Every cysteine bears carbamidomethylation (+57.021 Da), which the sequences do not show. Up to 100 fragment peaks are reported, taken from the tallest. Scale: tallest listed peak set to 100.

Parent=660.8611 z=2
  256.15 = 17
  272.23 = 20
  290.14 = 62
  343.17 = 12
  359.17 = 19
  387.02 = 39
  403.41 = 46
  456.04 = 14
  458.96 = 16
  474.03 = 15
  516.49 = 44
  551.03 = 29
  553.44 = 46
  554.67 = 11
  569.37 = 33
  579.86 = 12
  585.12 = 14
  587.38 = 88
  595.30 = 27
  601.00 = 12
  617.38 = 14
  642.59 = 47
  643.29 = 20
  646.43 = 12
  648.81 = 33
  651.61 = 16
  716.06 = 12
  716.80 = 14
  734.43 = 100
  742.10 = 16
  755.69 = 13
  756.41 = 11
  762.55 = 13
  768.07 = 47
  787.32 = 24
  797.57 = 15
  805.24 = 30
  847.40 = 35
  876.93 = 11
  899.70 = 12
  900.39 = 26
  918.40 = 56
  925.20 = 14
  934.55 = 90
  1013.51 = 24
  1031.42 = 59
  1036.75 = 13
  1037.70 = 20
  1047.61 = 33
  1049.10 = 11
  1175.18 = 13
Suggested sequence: DSAISIFALLDR
Probability correct: 99%
Modified residues: none; Matched intensity: 61%; Backbone bonds with an ion: 7 of 11; Neutral mass: 1319.708 Da; Order taken from the database: D1-A3, F7-A8, D11-R12
Matched peaks: {"b3-H2O": 256.15, "y2-H2O": 272.23, "y2": 290.14, "a4": 359.17, "b4": 387.02, "y3": 403.41, "b5-H2O": 456.04, "b5": 474.03, "y4": 516.49, "b6-H2O or y5-H2O": 569.37, "y5 or b6": 587.38, "y6": 734.43, "b8-H2O": 787.32, "b8": 805.24, "y7": 847.40, "b9-H2O": 900.39, "b9": 918.40, "y8": 934.55, "b10-H2O": 1013.51, "b10": 1031.42, "y9": 1047.61}

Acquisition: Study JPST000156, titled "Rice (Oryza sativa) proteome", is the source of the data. In terms of species, the sample is from Oryza sativa. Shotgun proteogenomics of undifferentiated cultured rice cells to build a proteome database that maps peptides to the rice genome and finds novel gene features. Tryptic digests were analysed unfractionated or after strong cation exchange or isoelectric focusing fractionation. The sample: material: undifferentiated cultured cells; extract: tryptic digest. Protease: trypsin. The peptides were measured on LTQ Orbitrap. The fragment scans are low resolution (about ±0.5 m/z).